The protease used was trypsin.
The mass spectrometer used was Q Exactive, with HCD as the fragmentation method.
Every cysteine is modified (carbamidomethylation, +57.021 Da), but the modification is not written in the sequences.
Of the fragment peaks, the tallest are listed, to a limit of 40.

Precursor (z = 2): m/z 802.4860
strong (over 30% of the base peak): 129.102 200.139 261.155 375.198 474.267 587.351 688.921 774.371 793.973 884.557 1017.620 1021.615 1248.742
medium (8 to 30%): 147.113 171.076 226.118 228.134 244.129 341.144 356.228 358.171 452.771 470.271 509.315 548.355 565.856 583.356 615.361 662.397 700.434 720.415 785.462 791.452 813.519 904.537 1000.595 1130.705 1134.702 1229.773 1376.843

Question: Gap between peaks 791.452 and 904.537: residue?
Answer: Difference 113.085, in line with leucine or isoleucine (L/I) (residue mass 113.084).

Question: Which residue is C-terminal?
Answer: It is lysine (K).

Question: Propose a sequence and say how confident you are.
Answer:
- NLKNLHALILVNNK, high

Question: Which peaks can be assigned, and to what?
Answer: 129.102 [y1-H2O] | 375.198 [y3] | 200.139 [a2] | 1021.615 [y9] | 793.973 [prec-NH3++] | 587.351 [y5] | 1017.620 [b9] | 474.267 [y4] | 261.155 [y2] | 884.557 [y8] | 1248.742 [y11] | 688.921 [y12++] | 1130.705 [b10] | 1229.773 [b11] | 904.537 [b8] | 358.171 [y3-NH3] | 470.271 [b4] | 228.134 [b2] | 720.415 [b6] | 813.519 [y7] | 700.434 [y6] | 509.315 [b9++] | 583.356 [b5] | 1134.702 [y10] | 791.452 [b7] | 452.771 [b8++] | 244.129 [y2-NH3] | 565.856 [b10++] | 1376.843 [y12] | 356.228 [b3] | 1000.595 [b9-NH3] | 147.113 [y1]

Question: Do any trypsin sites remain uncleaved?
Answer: It contains 1, located after K3.

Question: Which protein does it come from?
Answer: Decorin (DCN, P07585), residues 103 to 116.